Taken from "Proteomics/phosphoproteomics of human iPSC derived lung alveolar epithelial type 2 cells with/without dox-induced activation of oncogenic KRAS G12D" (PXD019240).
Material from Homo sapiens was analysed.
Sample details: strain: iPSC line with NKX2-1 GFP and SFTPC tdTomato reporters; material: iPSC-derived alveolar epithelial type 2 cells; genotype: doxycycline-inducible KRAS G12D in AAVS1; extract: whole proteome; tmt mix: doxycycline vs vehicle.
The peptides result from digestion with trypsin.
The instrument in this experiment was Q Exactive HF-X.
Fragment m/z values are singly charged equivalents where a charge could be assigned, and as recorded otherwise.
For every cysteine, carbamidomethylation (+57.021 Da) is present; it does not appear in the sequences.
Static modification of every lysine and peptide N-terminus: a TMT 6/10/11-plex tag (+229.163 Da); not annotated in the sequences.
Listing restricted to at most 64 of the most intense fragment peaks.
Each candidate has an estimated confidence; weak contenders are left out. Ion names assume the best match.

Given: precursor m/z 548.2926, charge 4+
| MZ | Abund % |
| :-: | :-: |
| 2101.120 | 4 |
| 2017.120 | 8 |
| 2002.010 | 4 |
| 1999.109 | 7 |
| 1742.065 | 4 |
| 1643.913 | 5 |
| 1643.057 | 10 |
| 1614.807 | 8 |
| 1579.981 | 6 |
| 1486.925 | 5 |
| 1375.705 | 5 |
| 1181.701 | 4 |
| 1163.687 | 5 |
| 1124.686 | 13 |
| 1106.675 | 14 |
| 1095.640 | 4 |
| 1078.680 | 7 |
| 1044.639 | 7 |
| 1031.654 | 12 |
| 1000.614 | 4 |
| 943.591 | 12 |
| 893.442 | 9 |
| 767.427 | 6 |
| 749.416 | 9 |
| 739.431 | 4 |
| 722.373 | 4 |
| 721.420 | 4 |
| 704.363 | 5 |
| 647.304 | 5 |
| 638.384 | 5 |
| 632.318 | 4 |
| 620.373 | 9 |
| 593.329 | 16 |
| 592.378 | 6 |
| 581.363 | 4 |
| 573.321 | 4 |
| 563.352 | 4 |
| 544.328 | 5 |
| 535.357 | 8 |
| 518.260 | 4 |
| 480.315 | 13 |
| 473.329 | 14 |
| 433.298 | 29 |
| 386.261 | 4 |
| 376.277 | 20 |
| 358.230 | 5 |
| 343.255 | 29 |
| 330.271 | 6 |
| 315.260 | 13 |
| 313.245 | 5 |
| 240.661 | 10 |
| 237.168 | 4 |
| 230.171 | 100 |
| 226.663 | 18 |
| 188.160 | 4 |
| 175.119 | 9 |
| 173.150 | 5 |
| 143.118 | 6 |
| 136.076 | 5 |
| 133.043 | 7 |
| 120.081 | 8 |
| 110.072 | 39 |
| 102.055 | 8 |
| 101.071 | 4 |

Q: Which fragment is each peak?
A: 376.277 [y1], 943.591 [y6], 1044.639 [y7], 1181.701 [y8], 358.230 [b1], 518.260 [b2], 647.304 [b3], 1163.687 [y8-18], 101.071 [Q immonium], 102.055 [E immonium], 110.072 [H immonium], 120.081 [F immonium], 133.043 [C(cam) immonium], 230.171 [intact tag]

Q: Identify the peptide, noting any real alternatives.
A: {"QCEQSFHTPNSLRK": "99%"}